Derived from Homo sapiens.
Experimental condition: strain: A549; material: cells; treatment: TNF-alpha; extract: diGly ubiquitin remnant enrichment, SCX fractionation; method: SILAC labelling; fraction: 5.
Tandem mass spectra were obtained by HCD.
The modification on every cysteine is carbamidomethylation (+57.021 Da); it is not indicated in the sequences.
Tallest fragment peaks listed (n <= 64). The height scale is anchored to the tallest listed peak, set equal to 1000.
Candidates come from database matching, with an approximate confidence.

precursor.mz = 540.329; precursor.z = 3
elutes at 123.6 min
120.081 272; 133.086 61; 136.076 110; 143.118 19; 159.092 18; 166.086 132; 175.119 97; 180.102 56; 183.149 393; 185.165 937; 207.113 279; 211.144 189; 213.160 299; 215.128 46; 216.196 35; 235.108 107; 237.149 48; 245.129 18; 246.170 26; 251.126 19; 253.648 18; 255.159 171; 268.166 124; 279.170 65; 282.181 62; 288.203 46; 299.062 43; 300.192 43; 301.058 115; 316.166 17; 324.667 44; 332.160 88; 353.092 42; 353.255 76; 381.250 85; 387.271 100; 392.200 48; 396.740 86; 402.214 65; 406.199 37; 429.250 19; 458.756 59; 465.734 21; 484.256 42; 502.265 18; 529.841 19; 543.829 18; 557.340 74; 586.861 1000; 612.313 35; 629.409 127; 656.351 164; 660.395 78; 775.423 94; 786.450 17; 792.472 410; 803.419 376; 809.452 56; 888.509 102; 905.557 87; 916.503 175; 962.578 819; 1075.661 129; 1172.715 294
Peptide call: LVSFPIGIYKVLRN
Estimated confidence: secure
Mods: none
Formula: C78H127N19O18
Theoretical neutral mass: 1617.9606 Da
Share of listed intensity explained: 69%
Source protein: Leucine-rich repeat-containing protein 20 (LRRC20, Q8TCA0)
Location: 34-47
Neutral mass: 1617.965 Da
Order not fixed by the main ion series: L1-V2, K10-N14
Annotation:
  629.409 y5+
  792.472 y6+
  396.740 y6++
  905.557 y7+
  962.578 y8+
  1075.661 y9+
  1172.715 y10+
  586.861 y10++
  660.395 y11++
  213.160 b2+
  300.192 b3+
  282.181 b3-H2O+
  429.250 b4-H2O+
  185.165 a2+
  183.149 int. PI-CO
  207.113 int. SF-CO
  211.144 int. PI
  235.108 int. SF
  245.129 int. FP
  268.166 int. PIG
  332.160 int. SFP
  381.250 int. PIGI
  120.081 F immonium
  136.076 Y immonium